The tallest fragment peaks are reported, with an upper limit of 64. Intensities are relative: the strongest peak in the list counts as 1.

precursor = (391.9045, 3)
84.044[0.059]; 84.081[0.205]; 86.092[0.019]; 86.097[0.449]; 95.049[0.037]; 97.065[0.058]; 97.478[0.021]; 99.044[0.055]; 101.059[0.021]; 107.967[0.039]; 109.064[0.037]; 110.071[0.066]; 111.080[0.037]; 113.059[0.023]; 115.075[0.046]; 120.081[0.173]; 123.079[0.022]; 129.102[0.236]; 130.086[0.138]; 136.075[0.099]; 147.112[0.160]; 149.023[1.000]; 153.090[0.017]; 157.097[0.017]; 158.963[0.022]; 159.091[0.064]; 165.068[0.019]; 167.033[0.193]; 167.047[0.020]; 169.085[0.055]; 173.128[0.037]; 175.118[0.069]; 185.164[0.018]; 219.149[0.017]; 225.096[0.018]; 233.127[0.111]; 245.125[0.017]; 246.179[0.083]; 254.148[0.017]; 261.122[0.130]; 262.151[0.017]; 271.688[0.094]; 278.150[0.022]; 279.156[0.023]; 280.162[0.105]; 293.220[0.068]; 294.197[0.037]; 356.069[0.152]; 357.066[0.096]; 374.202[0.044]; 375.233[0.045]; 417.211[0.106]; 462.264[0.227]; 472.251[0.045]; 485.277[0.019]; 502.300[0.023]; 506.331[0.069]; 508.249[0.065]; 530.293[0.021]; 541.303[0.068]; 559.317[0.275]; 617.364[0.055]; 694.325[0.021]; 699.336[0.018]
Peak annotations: 84.081 = immonium K-NH3, 86.097 = immonium L/I, 136.075 = immonium Y, 175.118 = y1+, 245.125 = y2-NH3+, 262.151 = y2+, 280.162 = y5++, 374.202 = int(PYI), 375.233 = y3+, 462.264 = y4+, 485.277 = b4-NH3+, 502.300 = b4+, 541.303 = y5-H2O+, 559.317 = y5+
Candidates: {"LKPYIPSLSR": 0.99}
Intensity explained: 29%
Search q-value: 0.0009

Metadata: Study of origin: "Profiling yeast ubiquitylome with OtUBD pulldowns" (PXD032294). The sample derives from Saccharomyces cerevisiae. Experimental condition: material: whole cell lysate, affinity pulldown eluate; medium: YPD; time: mid-exponential phase. The digest was prepared with trypsin. Measured on Q Exactive.